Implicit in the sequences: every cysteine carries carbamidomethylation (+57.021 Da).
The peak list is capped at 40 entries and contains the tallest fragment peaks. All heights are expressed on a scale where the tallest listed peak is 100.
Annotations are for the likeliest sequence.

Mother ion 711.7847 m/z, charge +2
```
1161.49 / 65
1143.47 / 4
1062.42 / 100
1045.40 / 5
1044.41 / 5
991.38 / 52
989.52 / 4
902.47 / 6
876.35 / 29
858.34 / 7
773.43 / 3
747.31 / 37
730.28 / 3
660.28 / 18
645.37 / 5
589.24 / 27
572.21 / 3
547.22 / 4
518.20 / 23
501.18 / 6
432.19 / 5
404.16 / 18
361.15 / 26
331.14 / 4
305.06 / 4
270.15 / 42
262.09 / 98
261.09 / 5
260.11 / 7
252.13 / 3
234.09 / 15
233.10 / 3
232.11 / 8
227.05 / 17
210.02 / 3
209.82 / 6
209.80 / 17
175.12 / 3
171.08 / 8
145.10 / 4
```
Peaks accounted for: 404.16 [y3], 518.20 [y4], 589.24 [y5], 660.28 [y6], 747.31 [y7], 876.35 [y8], 991.38 [y9], 1062.42 [y10], 1161.49 [y11], 262.09 [b2], 361.15 [b3], 432.19 [b4], 547.22 [b5], 501.18 [y4-NH3], 572.21 [y5-NH3], 730.28 [y7-NH3], 858.34 [y8-H2O], 1044.41 [y10-H2O], 1045.40 [y10-NH3], 1143.47 [y11-H2O], 234.09 [a2], 232.11 [int. CV-CO], 260.11 [int. CV], 331.14 [int. CVA]
Candidate peptides:
1. TCVADESAANCD(-18.01)K: fairly high, 90%
Modifications: dehydration on D12 | Error: -0.2 ppm | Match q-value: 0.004 | Precursor neutral mass: 1421.555 Da

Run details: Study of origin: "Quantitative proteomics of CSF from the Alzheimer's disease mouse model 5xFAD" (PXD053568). The sample originates from Mus musculus. Experimental condition: material: cerebrospinal fluid. Cleaved with trypsin. Fragmentation by HCD; spectra measured on Q Exactive HF.